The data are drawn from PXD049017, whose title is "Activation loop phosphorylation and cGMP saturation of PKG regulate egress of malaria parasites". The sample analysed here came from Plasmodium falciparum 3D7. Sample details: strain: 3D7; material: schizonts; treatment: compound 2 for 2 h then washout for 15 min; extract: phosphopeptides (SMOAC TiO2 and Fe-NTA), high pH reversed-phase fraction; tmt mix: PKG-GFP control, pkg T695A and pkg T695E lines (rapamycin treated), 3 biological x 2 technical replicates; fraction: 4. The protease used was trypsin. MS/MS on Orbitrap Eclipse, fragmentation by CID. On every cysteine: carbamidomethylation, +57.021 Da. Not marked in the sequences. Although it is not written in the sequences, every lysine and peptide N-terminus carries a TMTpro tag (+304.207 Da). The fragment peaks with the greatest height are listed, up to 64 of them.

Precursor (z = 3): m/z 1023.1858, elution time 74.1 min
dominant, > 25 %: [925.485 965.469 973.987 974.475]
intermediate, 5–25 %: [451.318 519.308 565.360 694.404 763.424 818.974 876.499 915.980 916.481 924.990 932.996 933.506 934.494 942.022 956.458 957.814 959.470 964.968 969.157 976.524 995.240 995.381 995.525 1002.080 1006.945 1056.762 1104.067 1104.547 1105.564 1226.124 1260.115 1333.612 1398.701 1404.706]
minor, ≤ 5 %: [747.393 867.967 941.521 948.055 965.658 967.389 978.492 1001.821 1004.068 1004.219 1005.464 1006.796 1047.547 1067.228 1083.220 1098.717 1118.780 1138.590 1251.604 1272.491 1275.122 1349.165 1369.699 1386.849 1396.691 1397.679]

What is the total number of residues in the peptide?
The peptide is 18 residues long.

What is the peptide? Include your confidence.
1) VDNNEIDNDKVDNIS[Phospho]QDK (confidence 0.99)

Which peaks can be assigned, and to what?
451.318 -> y1 | 519.308 -> b2 | 694.404 -> y3 | 747.393 -> b4 | 763.424 -> y4-98 | 818.974 -> y9-98^2+ | 867.967 -> y9^2+ | 876.499 -> y5-98 | 916.481 -> y10-18^2+ | 925.485 -> y10^2+ | 932.996 -> b11^2+ | 933.506 -> y11-98^2+ | 973.987 -> y11-17^2+ | 974.475 -> y5 | 1104.067 -> b14^2+ | 1104.547 -> b7 | 1138.590 -> b15-98^2+ | 1226.124 -> y16-98^2+ | 1251.604 -> b16^2+ | 1260.115 -> b17-98^2+ | 1275.122 -> y16^2+ | 1333.612 -> b9